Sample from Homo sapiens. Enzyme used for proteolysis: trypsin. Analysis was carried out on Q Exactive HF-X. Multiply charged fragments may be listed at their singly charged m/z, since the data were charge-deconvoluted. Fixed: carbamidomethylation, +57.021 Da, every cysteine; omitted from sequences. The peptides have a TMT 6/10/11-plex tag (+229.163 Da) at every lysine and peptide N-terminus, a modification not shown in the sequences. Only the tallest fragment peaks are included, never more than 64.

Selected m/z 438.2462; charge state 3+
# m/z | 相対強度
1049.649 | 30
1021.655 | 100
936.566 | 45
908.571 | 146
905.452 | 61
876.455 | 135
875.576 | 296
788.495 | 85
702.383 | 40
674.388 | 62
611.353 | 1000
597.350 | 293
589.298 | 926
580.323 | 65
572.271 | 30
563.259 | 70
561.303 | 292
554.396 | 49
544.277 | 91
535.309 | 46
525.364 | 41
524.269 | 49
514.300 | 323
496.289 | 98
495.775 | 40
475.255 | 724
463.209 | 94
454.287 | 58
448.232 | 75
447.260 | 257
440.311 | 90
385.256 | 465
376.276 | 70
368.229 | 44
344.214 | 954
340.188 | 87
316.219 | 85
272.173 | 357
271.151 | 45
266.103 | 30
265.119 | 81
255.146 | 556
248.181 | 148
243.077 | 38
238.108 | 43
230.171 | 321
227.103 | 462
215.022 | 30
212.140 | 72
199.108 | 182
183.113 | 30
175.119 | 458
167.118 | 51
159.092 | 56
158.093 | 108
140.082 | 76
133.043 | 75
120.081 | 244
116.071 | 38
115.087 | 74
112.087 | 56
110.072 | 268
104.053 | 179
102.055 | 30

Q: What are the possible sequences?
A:
- NMNLPEIPR	99%

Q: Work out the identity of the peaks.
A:
102.06: E immonium
104.05: M immonium
112.09: R-NH3 immonium
158.09: y1-NH3
175.12: y1
199.11: int. PE-CO
227.10: int. PE
230.17: intact tag
255.15: y2-NH3
272.17: y2
316.22: a1
340.19: int. LPE
344.21: b1
368.23: y3-NH3
385.26: y3
447.26: a2
475.26: b2
496.29: y4-H2O
514.30: y4
561.30: a3
572.27: b3-NH3
589.30: b3
611.35: y5
674.39: a4
702.38: b4

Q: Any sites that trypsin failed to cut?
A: Missed cleavages: none.

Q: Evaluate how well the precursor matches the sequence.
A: -0.3 ppm, based on a calculated m/z of 438.2463.

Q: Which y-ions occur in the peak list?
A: y1, y2, y3, y4 and y5.

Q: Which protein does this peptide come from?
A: AP-3 complex subunit sigma-1 (AP3S1, Q92572), residues 167 to 175.